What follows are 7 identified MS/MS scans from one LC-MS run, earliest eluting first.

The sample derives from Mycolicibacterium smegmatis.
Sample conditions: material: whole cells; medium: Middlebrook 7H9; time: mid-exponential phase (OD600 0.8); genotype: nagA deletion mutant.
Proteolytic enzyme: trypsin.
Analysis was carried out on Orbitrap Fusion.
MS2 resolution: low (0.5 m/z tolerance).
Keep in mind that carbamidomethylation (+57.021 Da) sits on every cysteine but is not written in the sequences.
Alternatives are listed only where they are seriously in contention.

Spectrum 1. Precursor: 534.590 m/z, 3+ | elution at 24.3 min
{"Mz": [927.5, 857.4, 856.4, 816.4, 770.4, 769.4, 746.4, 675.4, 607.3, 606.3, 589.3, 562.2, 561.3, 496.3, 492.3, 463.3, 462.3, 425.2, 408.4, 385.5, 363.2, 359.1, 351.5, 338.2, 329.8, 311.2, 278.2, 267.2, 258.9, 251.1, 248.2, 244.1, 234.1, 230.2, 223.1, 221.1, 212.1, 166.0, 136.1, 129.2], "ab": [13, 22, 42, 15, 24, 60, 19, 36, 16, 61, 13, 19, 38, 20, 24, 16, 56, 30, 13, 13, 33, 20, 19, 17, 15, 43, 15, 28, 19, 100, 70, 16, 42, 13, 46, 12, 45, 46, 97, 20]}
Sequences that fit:
1. IHPNVNASYNEDTK	99%
Taxon: Mycolicibacterium smegmatis
Identified fragments:
y1-H2O 129.2
Y immonium 136.1
a2 223.1
y2-H2O 230.2
y2 248.2
b2 251.1
b6(2+) 338.2
y3 363.2
y6(2+) 385.5
b8-H2O(2+) 408.4
b4 462.3
b4 M+1 463.3
y4 492.3
b5 561.3
b5 M+1 562.2
y5-NH3 589.3
y5 606.3
y5 M+1 607.3
b6 675.4
b7 746.4
y6 769.4
y6 M+1 770.4
b8-NH3 816.4
y7 856.4
y7 M+1 857.4
y8 927.5

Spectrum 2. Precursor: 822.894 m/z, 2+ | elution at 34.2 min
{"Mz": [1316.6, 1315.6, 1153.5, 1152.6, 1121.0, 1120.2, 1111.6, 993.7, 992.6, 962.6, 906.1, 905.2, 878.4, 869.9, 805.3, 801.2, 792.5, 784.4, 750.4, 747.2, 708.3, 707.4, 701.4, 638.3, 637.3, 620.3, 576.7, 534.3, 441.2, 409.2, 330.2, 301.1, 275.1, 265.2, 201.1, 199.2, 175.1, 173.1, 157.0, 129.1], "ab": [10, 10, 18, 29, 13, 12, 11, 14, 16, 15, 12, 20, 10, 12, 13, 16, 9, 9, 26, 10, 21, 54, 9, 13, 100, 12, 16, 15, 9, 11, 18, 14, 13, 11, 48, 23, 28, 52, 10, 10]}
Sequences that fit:
1. TVEYCNQLPVHER	99%
Taxon: Mycolicibacterium smegmatis
Identified fragments:
y1-H2O 157.0
a2 173.1
y1 175.1
b2 201.1
b3 330.2
y3 441.2
y9(2+) 576.7
y5-NH3 620.3
y5 637.3
y5 M+1 638.3
y6 750.4
y7 878.4
y8 992.6
y9 1152.6
y9 M+1 1153.5
y10 1315.6
y10 M+1 1316.6

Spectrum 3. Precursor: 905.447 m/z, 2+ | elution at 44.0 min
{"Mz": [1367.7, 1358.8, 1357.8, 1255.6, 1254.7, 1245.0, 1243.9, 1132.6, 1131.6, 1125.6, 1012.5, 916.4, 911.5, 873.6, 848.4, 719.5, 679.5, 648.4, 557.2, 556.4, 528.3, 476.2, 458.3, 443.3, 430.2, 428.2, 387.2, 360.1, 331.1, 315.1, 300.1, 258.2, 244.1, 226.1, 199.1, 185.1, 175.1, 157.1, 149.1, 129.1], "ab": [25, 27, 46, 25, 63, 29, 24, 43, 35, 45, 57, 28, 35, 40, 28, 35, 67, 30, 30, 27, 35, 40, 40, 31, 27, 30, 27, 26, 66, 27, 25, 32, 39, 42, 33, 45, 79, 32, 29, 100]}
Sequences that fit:
1. KDQAIEITSEEVYER	99%
Taxon: Mycolicibacterium smegmatis
Identified fragments:
y1-H2O 157.1
y1 175.1
b2-H2O 226.1
b2 244.1
b4 443.3
a5 528.3
b5 556.4
y7 911.5
y8 1012.5
y9 1125.6
y10 1254.7
y10 M+1 1255.6
y11 1367.7

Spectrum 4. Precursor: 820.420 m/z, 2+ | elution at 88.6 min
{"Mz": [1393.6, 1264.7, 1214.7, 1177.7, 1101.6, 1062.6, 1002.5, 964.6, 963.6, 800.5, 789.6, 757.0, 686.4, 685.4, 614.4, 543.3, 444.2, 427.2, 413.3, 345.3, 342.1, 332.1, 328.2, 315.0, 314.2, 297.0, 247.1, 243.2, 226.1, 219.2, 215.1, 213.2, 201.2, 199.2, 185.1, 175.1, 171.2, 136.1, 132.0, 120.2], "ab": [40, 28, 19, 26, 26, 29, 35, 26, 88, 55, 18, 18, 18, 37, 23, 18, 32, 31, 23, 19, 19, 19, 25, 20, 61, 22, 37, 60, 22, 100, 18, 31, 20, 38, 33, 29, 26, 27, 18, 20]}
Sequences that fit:
1. FVESDVYDAAVVLGR	99%
Taxon: Mycolicibacterium smegmatis
Identified fragments:
Y immonium 136.1
y1 175.1
y2-NH3 215.1
a2 219.2
b2 247.1
y3-NH3 328.2
y3 345.3
y4-NH3 427.2
y4 444.2
y5 543.3
y6 614.4
y7 685.4
y7 M+1 686.4
y8 800.5
y9 963.6
y9 M+1 964.6
y10 1062.6
y11 1177.7
y12 1264.7
y13 1393.6

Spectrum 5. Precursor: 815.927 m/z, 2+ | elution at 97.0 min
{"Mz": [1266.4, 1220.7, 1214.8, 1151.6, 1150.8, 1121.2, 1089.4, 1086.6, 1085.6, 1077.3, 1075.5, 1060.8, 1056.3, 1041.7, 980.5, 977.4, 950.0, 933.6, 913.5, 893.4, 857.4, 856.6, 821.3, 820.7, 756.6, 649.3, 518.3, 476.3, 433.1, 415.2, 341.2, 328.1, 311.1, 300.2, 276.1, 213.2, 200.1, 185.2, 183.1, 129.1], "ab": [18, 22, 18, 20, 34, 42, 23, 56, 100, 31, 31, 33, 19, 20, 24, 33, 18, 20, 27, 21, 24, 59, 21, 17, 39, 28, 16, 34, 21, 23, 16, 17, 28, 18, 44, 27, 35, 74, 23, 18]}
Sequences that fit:
1. EGMDIPLLIGGATTSR	90%
Taxon: Mycolicibacterium smegmatis
Identified fragments:
b3-H2O 300.2
b4-H2O 415.2
b4 433.1
a5 or y5-NH3 518.3
y7 649.3
b7 756.6
y11 1085.6
y11 M+1 1086.6

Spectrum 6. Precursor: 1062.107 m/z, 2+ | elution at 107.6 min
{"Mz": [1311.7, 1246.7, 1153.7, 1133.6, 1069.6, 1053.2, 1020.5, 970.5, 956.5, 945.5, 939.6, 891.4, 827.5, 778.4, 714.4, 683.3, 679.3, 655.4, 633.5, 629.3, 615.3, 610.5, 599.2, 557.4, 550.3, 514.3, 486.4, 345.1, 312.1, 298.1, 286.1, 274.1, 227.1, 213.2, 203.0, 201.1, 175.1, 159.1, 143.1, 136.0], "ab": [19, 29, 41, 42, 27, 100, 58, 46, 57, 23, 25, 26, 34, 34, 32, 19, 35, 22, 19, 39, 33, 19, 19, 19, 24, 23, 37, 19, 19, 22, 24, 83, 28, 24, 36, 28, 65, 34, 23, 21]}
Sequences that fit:
1. ERLDDLLDTIPLATVALVR	90%
Taxon: Mycolicibacterium smegmatis
Identified fragments:
y1 175.1
y2 274.1
b2 286.1
b4 514.3
y5 557.4
b5 629.3
a6 714.4
a7 827.5
y9 939.6
b8 970.5
p-H2O(2+) 1053.2
y11 1153.7

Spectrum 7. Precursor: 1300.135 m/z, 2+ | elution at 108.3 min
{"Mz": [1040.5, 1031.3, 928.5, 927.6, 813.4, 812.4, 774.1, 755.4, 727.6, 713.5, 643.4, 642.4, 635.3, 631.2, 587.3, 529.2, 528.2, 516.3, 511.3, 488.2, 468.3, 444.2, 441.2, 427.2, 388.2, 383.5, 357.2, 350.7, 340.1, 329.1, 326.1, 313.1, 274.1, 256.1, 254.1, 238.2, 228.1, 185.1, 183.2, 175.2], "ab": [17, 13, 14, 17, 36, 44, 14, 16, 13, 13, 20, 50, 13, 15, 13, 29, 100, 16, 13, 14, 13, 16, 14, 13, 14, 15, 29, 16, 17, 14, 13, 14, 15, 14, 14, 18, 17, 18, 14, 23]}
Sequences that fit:
1. [Acetyl]-TSPSATPFAAETDQLLDGLNPQQR	90%
Taxon: Mycolicibacterium smegmatis
Identified fragments:
y1 175.2
b5-H2O 468.3
y4-NH3 511.3
y4 528.2
y4 M+1 529.2
b6 587.3
y5 642.4
y5 M+1 643.4
y6 755.4
y7 812.4
y8 927.6
y9 1040.5